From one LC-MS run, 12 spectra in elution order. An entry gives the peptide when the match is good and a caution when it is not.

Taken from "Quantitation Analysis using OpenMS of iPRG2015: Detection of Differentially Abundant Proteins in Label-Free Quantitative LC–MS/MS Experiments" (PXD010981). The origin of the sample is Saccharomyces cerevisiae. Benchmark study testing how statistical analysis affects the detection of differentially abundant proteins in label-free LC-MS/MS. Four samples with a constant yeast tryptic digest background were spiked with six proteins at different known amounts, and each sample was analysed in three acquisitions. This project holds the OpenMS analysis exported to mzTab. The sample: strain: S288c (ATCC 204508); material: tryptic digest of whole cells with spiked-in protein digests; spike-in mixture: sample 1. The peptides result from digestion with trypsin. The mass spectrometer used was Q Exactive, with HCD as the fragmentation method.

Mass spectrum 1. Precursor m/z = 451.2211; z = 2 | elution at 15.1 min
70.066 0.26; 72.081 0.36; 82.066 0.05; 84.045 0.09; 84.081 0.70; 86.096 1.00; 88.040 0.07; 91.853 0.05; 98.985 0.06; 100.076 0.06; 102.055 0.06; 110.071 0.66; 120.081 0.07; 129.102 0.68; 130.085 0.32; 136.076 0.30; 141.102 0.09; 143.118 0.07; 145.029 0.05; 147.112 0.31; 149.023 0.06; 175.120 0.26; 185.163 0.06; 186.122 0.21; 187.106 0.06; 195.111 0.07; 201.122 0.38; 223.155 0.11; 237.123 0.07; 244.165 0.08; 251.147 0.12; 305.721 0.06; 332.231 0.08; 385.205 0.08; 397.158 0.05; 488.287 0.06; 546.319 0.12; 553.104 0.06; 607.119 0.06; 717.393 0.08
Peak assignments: no ion series assigned
Candidate: none found

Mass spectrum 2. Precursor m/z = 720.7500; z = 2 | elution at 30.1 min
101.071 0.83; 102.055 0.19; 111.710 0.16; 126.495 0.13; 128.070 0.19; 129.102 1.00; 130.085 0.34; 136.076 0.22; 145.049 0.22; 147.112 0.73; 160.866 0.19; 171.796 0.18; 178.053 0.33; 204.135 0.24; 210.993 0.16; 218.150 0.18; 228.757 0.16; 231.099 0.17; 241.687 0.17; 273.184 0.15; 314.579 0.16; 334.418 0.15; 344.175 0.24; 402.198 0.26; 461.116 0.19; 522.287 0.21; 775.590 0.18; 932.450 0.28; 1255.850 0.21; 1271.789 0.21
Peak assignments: no ion series assigned
Candidate: unassigned

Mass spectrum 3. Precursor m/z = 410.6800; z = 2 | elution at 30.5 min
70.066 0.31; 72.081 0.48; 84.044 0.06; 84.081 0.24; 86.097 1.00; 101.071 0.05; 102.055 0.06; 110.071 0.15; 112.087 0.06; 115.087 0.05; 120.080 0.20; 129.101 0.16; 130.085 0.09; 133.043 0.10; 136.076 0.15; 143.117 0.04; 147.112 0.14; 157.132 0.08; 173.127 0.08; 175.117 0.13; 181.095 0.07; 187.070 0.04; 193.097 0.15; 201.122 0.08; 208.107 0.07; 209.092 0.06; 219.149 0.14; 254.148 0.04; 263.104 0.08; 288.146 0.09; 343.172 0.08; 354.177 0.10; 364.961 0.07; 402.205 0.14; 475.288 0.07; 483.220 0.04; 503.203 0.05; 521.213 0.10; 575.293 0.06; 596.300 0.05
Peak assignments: no ion series assigned
Candidate: not identified

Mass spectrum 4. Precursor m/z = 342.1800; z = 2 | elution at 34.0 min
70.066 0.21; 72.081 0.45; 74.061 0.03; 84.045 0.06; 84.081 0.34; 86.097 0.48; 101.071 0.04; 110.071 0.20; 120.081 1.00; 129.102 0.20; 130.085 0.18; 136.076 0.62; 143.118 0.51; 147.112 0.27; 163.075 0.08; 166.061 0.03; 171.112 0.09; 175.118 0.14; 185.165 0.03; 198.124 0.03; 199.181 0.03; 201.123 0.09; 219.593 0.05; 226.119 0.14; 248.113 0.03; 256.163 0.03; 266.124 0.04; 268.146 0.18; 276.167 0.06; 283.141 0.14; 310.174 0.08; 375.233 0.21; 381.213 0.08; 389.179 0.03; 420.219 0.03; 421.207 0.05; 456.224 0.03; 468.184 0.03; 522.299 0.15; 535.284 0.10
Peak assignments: no ion series assigned
Candidate: unknown

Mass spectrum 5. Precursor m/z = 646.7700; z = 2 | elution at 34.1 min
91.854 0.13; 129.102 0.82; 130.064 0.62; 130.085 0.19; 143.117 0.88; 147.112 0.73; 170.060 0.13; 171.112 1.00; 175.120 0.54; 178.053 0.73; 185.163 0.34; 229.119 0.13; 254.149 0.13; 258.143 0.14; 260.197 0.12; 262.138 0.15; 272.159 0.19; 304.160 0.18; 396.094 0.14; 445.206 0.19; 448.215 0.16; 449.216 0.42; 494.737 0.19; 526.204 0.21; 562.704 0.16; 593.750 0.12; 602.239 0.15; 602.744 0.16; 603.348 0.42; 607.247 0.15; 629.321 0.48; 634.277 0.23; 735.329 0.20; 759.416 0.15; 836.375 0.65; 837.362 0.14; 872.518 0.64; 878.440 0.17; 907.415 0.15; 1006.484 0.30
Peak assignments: no ion series assigned
Candidate: not identified

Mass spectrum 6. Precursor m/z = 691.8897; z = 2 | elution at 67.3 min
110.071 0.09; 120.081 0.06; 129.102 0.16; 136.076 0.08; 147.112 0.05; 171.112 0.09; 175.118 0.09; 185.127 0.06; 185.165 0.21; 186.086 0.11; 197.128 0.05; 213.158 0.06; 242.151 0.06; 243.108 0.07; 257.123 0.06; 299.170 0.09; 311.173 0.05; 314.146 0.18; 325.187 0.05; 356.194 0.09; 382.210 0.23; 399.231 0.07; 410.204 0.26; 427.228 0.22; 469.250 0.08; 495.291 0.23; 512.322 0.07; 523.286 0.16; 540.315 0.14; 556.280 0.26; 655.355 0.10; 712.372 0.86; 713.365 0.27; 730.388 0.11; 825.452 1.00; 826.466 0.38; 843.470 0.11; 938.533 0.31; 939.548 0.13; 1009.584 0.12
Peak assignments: no ion series assigned
Candidate: no confident match

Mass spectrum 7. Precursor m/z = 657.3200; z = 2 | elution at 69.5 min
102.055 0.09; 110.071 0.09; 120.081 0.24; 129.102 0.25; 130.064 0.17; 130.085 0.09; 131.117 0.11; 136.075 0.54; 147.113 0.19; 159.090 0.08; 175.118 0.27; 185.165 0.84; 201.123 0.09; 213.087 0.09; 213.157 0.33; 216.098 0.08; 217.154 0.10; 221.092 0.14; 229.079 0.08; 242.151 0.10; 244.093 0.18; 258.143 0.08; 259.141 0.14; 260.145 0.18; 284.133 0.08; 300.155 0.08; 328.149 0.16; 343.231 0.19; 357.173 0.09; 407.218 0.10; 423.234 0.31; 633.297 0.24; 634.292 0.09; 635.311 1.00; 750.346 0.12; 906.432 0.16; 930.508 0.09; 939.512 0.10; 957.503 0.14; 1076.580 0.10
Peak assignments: no ion series assigned
Candidate: no reliable match

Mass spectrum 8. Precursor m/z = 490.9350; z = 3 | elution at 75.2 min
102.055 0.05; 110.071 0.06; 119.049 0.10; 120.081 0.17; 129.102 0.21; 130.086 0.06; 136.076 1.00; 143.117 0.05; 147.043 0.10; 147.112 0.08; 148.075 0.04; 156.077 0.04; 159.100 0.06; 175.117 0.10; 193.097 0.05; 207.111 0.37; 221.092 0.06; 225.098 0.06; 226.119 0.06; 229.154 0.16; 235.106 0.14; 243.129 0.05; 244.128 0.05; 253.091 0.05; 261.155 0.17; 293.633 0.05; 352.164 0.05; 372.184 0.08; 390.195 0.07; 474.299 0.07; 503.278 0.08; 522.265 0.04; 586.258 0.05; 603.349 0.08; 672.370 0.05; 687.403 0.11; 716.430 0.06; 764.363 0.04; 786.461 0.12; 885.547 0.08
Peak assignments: no ion series assigned
Candidate: no reliable match

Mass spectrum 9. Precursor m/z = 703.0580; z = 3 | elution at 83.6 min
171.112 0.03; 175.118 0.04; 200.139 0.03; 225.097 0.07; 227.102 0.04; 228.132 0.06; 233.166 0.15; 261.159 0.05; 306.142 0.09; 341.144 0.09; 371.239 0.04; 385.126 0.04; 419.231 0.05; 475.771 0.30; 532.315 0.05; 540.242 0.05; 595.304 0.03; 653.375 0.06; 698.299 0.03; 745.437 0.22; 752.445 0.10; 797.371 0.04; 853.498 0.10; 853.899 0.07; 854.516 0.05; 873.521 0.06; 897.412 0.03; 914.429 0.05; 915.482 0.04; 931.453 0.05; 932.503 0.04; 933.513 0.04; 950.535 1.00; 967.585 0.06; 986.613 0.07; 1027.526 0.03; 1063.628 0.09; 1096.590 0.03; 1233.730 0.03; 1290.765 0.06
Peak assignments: no ion series assigned
Candidate: unknown

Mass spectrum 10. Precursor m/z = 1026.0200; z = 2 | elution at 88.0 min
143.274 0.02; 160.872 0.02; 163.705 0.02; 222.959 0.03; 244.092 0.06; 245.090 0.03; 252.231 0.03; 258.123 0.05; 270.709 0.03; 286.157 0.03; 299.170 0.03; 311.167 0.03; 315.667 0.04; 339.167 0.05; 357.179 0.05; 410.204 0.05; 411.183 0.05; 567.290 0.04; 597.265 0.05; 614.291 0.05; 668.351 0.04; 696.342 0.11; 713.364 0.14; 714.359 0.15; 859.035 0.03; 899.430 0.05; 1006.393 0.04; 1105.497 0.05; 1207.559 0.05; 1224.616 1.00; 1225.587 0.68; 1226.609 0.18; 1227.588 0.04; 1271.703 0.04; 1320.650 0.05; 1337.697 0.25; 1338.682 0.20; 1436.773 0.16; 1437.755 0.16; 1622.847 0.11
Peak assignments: no ion series assigned
Candidate: unknown

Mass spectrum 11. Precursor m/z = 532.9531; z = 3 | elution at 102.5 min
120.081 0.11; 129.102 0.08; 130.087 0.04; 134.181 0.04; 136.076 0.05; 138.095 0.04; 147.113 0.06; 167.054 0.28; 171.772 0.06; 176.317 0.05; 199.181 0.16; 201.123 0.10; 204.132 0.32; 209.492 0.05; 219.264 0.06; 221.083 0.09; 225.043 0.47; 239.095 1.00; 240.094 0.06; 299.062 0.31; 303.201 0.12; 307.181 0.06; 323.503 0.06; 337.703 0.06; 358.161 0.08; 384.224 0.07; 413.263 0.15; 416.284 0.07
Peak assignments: no ion series assigned
Candidate: no reliable match

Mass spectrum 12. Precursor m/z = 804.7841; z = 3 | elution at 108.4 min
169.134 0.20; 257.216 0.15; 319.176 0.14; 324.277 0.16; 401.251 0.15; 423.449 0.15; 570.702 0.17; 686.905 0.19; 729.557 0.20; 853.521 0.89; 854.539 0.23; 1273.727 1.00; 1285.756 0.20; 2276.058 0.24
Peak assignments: y7 853.521; y11 1273.727; y12^2+ +V 686.905
Candidate: VAPVSEIVNMVPSHVPQILINR
Probability: 0.60